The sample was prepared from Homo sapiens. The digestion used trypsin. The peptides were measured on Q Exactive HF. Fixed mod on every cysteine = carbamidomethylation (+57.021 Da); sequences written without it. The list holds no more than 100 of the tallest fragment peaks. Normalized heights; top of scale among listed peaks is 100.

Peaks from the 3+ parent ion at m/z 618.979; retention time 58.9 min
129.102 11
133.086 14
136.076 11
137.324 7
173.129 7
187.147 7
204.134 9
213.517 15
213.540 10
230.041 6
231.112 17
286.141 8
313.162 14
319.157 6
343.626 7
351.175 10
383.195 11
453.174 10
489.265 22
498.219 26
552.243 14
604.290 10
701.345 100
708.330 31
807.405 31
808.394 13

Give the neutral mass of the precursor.
Take the m/z, subtract 1.00728, multiply what remains by 3, and you get 1853.915 Da.

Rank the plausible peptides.
EGHEVVGVFTVPDK(ac)DGK
P(correct): 99%

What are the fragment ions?
129.102 y1-H2O, 204.134 y2, 286.141 int DK(ac), 319.157 y3, 351.175 y6++, 453.174 b4, 489.265 y4, 498.219 int PDK(ac)D, 552.243 b5, 604.290 y5, 701.345 y6, 708.330 b7, 807.405 b8

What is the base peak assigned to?
Assignment for m/z 701.345: y6, i.e. the last 6 residues (PDKDGK), charge 1+.